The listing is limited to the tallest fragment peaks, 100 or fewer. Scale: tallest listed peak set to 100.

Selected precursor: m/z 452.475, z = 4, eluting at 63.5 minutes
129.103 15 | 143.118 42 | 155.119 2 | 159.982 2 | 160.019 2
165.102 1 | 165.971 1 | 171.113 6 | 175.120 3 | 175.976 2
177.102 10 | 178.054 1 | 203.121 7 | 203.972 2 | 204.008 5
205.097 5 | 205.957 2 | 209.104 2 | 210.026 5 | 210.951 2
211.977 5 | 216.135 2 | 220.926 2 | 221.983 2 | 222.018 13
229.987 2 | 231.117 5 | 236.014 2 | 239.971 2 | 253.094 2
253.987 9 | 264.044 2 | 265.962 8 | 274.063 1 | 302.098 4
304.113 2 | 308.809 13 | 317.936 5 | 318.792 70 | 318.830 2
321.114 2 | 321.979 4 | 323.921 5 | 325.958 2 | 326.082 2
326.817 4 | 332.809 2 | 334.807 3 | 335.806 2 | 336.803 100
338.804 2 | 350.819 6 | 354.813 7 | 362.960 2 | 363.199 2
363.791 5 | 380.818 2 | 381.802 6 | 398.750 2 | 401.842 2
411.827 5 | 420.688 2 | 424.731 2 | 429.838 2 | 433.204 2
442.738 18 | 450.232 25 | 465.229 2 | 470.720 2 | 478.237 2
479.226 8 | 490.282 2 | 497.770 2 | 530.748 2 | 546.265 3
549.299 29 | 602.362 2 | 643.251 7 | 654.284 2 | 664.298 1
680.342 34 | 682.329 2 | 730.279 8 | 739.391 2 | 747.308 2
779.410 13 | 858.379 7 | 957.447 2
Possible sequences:
1. AVGFAHDDSKVMVSTSR, 0.99
Modified residues: none
Theoretical neutral mass: 1805.8730 Da
Cleavages seen: 9 of 16
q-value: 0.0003
Stretches of unproven order: A1-V2, G3-F4, A5-D8, S9-K10, T15-S16
Explained peaks:
mz,ion
143.118,a2
171.113,b2
175.120,y1
363.199,y3
433.204,y4-NH3
450.232,y4
478.237,y13+++
497.770,y9++
546.265,y15+++
549.299,y5
680.342,y6
779.410,y7

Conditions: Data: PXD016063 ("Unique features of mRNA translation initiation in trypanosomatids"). Organisms in this study: Leishmania tarentolae and Trypanosoma cruzi strain CL Brener. Cleavage enzyme: trypsin. Spectrometer: Q Exactive.